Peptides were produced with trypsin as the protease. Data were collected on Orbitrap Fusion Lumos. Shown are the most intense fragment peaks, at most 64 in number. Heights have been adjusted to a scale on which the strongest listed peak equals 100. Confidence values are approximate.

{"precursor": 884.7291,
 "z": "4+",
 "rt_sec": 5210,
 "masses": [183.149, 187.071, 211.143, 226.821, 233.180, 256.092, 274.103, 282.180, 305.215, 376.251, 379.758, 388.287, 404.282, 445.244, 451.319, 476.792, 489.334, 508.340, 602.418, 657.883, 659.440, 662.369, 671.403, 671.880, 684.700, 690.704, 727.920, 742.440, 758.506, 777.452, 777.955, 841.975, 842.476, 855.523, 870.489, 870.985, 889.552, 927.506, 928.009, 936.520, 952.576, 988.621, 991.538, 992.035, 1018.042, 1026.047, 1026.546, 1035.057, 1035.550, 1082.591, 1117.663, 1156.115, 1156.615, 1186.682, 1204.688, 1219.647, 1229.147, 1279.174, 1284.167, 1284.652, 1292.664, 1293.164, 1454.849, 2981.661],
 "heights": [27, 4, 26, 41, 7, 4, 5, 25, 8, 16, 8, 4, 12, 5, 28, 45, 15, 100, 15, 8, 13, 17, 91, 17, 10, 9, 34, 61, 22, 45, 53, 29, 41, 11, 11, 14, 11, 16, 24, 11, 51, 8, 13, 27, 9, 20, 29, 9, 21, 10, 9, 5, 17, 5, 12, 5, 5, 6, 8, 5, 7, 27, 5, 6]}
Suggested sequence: [+304.2071]-AIIGVMVESHLVEGNQSLESGEPLAYGK[+304.2071] (very strong)
Formula: C144[13C]14H257N35[15N]4O49S; Monoisotopic mass: 3534.8889 Da; Bonds covered: 23 of 27; Measured neutral mass: 3534.887 Da; Residues the ladder does not order: H10-L11, L18-E19, S20-E22
Annotated peaks: 508.34 = y2, 671.40 = y3, 742.44 = y4, 777.96 = b12^2 isotope, 952.58 = y6, 777.45 = b12^2, 476.79 = y6^2, 842.48 = b13^2 isotope, 727.92 = b11^2, 1026.55 = b17-NH3^2, 841.98 = b13^2, 451.32 = y1, 992.04 = b16^2 isotope, 183.15 = int. PL-CO, 211.14 = int. PL, 282.18 = int. PLA, 928.01 = b15^2 isotope, 758.51 = b5, 1035.55 = b17^2 isotope, 1026.05 = b17-H2O^2, 662.37 = b10-H2O^2, 927.51 = b15^2, 376.25 = b1, 489.33 = b2, 602.42 = b3, 870.99 = b14^2 isotope, 659.44 = b4, 991.54 = b16^2, 1204.69 = b9, 889.55 = b6, 855.52 = y5, 870.49 = b14^2, 1082.59 = b18-H2O^2, 1035.06 = b17^2, 1117.66 = b8, 988.62 = b7, 305.22 = tag ion, 1292.66 = b22^2, 274.10 = int. ESG, 1186.68 = b9-H2O, 445.24 = int. PLAY, 1156.12 = b19^2, 187.07 = int. EG, 256.09 = int. ESG-H2O